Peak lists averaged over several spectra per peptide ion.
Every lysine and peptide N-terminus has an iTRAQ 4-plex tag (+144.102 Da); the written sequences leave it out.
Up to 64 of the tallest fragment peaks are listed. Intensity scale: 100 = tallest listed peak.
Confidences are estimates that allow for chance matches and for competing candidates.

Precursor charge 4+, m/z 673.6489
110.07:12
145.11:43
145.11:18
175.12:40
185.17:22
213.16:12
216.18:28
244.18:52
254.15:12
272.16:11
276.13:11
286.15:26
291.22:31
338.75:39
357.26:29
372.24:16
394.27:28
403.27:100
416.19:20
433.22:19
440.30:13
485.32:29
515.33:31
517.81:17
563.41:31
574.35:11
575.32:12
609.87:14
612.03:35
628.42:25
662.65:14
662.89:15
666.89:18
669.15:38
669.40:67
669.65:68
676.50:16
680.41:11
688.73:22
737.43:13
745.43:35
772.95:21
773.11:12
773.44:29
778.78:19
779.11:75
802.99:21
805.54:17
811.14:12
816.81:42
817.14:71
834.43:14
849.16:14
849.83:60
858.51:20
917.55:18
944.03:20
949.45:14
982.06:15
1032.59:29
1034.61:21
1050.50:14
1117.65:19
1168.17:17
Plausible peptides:
  VITGLTETQKNALNDEIKK	99%
Chemical formula: C107[13C]12H207N29[15N]4O36 | Matched intensity: 75% | From protein: Merozoite surface protein 1 (MSP1, Q8I0U8) | Organism: Plasmodium falciparum | Residues whose order the peaks leave open: T8-Q9, N14-D15
Peak labels:
  145.11 whole tag
  216.18 a1
  244.18 b1
  254.15 int. ITG-H2O
  272.16 int. ITG
  291.22 y1
  338.75 y3++
  357.26 b2
  394.27 y4-H2O++
  403.27 y4++
  440.30 b3-H2O
  515.33 b4
  517.81 y6++
  563.41 y2
  574.35 y7++
  609.87 y8++
  612.03 y12+++
  628.42 b5
  666.89 y9++
  669.15 prec-H2O++++
  669.40 prec-NH3++++
  669.65 prec-NH3++++ iso1
  676.50 y3
  680.41 b10++
  688.73 y14+++
  737.43 b11++
  745.43 y16+++
  772.95 b12++
  773.44 b12++ iso1
  779.11 y17+++
  802.99 y10++
  805.54 y4
  816.81 y18+++
  817.14 y18+++ iso1
  858.51 b7
  917.55 y12++
  944.03 b15++
  982.06 y13++
  1032.59 y14++
  1034.61 y6
  1117.65 y16++
  1168.17 y17++

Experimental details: Organism(s): Plasmodium falciparum. Fragmentation was done with HCD.